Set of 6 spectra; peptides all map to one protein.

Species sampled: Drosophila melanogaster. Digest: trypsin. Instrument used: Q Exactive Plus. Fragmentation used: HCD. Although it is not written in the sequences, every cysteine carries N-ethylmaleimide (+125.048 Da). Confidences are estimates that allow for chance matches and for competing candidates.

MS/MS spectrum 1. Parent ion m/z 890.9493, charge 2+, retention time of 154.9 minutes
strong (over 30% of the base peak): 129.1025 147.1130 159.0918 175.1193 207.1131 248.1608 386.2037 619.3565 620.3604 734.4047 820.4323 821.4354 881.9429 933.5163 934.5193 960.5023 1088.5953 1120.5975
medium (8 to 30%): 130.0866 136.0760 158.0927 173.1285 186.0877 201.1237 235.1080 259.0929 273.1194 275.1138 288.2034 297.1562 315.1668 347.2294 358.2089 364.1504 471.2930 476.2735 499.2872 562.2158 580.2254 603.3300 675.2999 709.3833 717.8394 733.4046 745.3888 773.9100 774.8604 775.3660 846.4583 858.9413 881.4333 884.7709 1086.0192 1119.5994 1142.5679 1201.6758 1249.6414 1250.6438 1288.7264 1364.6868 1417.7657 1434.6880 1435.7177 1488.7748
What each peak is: y1+ at 147.1130, y2+ at 248.1608, y3+ at 347.2294, y4+ at 476.2735, y7+ at 846.4583, y8+ at 960.5023, y9+ at 1088.5953, y10+ at 1201.6758, y12+ at 1417.7657, y12++ at 709.3833, y13++ at 773.9100, b2+ at 235.1080, b3+ at 364.1504, b5+ at 580.2254, b12+ at 1434.6880, b12++ at 717.8394, y1-H2O+ at 129.1025, y1-NH3+ at 130.0866, b5-H2O+ at 562.2158, b6-H2O+ at 675.2999, a2+ at 207.1131, parent-H2O++ at 881.9429
Peptide call: SFEESIKNLQEEVTK, probability 0.99

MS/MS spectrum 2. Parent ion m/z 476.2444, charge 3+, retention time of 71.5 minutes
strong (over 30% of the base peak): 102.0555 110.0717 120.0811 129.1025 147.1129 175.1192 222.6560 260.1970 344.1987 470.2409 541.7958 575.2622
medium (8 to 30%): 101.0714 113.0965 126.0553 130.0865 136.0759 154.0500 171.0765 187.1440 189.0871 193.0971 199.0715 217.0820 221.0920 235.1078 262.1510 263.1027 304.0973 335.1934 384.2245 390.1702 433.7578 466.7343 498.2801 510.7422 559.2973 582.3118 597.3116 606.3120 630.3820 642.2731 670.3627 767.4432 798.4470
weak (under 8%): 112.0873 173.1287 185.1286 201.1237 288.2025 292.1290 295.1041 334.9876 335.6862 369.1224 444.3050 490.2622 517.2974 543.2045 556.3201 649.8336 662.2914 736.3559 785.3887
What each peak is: y1+ at 147.1129, y2+ at 260.1970, y4+ at 517.2974, y5+ at 630.3820, y6+ at 767.4432, y6++ at 384.2245, y7++ at 433.7578, y8++ at 498.2801, y9++ at 541.7958, y10++ at 606.3120, y11++ at 649.8336, y1-H2O+ at 129.1025, y1-NH3+ at 130.0865, y10-H2O++ at 597.3116, b2-NH3+ at 199.0715, b5-H2O+ at 543.2045, b6-H2O+ at 642.2731, b7-H2O++ at 390.1702, b9-H2O++ at 510.7422, b10-H2O++ at 575.2622, a1+ at 101.0714, parent-H2O+++ at 470.2409, Imm-E at 102.0555, Imm-H at 110.0717
Peptide call: QSESEVHLQEIK, probability 0.99

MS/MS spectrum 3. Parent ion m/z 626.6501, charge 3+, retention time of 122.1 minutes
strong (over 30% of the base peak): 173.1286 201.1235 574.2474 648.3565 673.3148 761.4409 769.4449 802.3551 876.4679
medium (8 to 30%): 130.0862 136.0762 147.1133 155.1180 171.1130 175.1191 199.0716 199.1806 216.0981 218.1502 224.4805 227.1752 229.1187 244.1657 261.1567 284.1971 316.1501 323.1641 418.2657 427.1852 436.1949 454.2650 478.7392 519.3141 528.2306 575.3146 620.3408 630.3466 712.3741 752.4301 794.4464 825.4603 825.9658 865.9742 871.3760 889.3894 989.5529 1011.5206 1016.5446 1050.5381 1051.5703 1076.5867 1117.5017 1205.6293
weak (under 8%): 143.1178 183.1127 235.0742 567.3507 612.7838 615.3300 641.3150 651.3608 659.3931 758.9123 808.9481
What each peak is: y1+ at 147.1133, y2+ at 218.1502, y4+ at 418.2657, y5+ at 519.3141, y6+ at 648.3565, y7+ at 761.4409, y8+ at 876.4679, y9+ at 989.5529, y10+ at 1076.5867, y11+ at 1205.6293, b6+ at 574.2474, b7+ at 673.3148, b8+ at 802.3551, b9+ at 889.3894, b11+ at 1117.5017, y1-NH3+ at 130.0862, y2-NH3+ at 201.1235, y6-H2O+ at 630.3466, b9-H2O+ at 871.3760, b9-H2O++ at 436.1949, int. EV at 229.1187, int. VES at 316.1501
Peptide call: SGKGDEVESLDIETSLAK, probability 0.99

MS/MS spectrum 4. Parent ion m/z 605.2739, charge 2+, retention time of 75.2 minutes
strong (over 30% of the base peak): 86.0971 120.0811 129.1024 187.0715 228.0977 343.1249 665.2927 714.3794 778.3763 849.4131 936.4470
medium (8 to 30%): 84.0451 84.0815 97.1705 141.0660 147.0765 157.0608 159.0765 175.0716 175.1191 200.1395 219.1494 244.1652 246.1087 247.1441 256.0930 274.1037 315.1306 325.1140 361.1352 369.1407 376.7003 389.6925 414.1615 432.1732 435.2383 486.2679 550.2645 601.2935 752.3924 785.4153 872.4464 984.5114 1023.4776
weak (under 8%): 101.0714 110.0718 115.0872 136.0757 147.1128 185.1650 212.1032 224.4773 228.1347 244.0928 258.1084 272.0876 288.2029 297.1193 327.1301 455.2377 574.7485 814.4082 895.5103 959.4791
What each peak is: y1+ at 175.1191, y2+ at 288.2029, y3+ at 435.2383, y4+ at 550.2645, y5+ at 665.2927, y6+ at 778.3763, y6++ at 389.6925, y7+ at 849.4131, y8+ at 936.4470, y9+ at 1023.4776, b2+ at 187.0715, b3+ at 274.1037, b4+ at 361.1352, b5+ at 432.1732, y4-CH4SO+ at 486.2679, y5-CH4SO+ at 601.2935, y6-CH4SO+ at 714.3794, y7-CH4SO+ at 785.4153, y8-CH4SO+ at 872.4464, y9-CH4SO+ at 959.4791, b3-H2O+ at 256.0930, b4-H2O+ at 343.1249, b5-H2O+ at 414.1615, a2+ at 159.0765, a3+ at 246.1087, int. SS-CO at 147.0765, int. SS-H2O at 157.0608, int. SS at 175.0716, Imm-L/I at 86.0971
Peptide call: ADSSALDDM(+15.99)LR, probability 0.99

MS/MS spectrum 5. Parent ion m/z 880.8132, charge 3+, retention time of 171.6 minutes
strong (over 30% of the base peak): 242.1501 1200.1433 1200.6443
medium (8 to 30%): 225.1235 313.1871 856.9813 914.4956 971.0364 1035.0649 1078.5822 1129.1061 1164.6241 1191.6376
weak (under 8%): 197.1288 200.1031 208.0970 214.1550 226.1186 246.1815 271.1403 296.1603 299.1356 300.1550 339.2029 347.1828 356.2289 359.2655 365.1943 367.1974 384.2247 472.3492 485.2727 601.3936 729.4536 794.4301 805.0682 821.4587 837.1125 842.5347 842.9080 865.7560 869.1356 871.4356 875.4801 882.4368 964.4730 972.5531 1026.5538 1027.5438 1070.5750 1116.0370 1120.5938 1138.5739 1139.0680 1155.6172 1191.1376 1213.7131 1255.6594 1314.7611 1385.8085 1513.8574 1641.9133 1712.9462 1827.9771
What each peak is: y2+ at 246.1815, y3+ at 359.2655, y4+ at 472.3492, y5+ at 601.3936, y6+ at 729.4536, y7+ at 842.5347, y10+ at 1213.7131, y11+ at 1314.7611, y12+ at 1385.8085, y13+ at 1513.8574, y14+ at 1641.9133, y14++ at 821.4587, y15+ at 1712.9462, y15++ at 856.9813, y16+ at 1827.9771, y16++ at 914.4956, y17++ at 971.0364, y18++ at 1035.0649, y19++ at 1078.5822, y20++ at 1129.1061, y21++ at 1164.6241, y22++ at 1200.1433, b2+ at 242.1501, b3+ at 313.1871, b4+ at 384.2247, b5+ at 485.2727, y18-NH3++ at 1026.5538, y20-NH3++ at 1120.5938, y21-H2O++ at 1155.6172, y22-H2O++ at 1191.1376, y22-NH3++ at 1191.6376, y23-NH3++ at 1255.6594, b2-NH3+ at 225.1235, b3-NH3+ at 296.1603, b4-NH3+ at 367.1974, a2+ at 214.1550, a4+ at 356.2289, int. QA at 200.1031, int. QAA at 271.1403, int. LDA at 300.1550, y22++ iso1 at 1200.6443
Peptide call: LQAATSQLDAQQATNKELQELLVK, probability 0.99

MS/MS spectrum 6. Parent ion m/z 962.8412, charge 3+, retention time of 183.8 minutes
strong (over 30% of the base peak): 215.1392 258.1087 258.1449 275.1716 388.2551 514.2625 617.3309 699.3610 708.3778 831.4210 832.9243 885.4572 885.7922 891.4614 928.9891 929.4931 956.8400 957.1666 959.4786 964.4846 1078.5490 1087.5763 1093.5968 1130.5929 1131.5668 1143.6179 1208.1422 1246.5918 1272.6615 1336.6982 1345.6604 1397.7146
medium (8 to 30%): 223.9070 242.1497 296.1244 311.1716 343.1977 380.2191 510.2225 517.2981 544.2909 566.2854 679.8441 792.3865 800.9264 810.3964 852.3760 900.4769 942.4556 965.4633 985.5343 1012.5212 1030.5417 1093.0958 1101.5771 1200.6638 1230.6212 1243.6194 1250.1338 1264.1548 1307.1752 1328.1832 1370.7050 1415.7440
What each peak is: y2+ at 275.1716, y3+ at 388.2551, y4+ at 517.2981, y7+ at 831.4210, y8+ at 959.4786, y9+ at 1087.5763, y9++ at 544.2909, y10+ at 1200.6638, y12+ at 1415.7440, y12++ at 708.3778, y16++ at 928.9891, y17++ at 985.5343, y19++ at 1093.0958, y20++ at 1143.6179, y21++ at 1208.1422, y22++ at 1272.6615, y23++ at 1336.6982, b2+ at 215.1392, b3+ at 343.1977, b9+ at 1030.5417, b10+ at 1101.5771, b11+ at 1230.6212, b12++ at 679.8441, b16++ at 900.4769, b22++ at 1250.1338, b24++ at 1370.7050, y2-NH3+ at 258.1449, y8-NH3+ at 942.4556, y22-NH3++ at 1264.1548, y23-NH3++ at 1328.1832, b16-H2O++ at 891.4614, parent-H2O+++ at 956.8400, parent-NH3+++ at 957.1666, int. LQ at 242.1497, y16++ iso1 at 929.4931, y19++ iso1 at 1093.5968
Peptide call: TLQEETSKLAEQLSQLKQANEELQK, probability 0.99
Probable second peptide in the scan: EAGVQDFVLLDQVSM(+15.99)EK (2+, m/z 962.47): b3+ at 258.1087, y4+ at 510.2225, y7+ at 852.3760, y8+ at 965.4633, y9+ at 1078.5490

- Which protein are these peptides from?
  Restin homolog (CLIP-190, Q9VJE5).